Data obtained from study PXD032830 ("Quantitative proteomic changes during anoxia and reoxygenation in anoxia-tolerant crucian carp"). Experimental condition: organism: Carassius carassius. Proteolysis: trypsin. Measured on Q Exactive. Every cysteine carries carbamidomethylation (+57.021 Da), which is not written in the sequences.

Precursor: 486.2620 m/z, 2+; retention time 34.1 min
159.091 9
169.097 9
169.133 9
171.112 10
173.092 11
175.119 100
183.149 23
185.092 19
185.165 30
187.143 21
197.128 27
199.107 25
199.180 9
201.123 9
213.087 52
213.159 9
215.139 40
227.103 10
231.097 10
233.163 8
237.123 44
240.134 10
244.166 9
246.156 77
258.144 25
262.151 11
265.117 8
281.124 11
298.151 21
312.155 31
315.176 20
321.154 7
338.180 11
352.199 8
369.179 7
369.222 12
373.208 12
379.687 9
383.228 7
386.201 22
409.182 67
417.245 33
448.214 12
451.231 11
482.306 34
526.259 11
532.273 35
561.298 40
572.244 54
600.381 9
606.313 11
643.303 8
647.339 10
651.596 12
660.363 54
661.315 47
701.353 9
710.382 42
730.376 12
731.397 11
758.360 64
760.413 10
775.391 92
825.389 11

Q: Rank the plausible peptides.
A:
* VPDVISDAR (99%)

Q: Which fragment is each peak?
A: 169.133 [a2] | 175.119 [y1] | 197.128 [b2] | 246.156 [y2] | 312.155 [b3] | 379.687 [y7-NH3^2] | 448.214 [y4] | 561.298 [y5] | 660.363 [y6] | 758.360 [y7-NH3] | 775.391 [y7]

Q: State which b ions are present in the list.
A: b2 and b3.

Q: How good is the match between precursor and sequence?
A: m/z calculated: 486.2615. Resulting error: +1.1 ppm.

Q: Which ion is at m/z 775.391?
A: The peak at m/z 775.391 is y7: the last 7 residues (DVISDAR), charge 1+.

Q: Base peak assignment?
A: The peak at m/z 175.119 is the ion y1, which here means the last residue (R), charge 1+.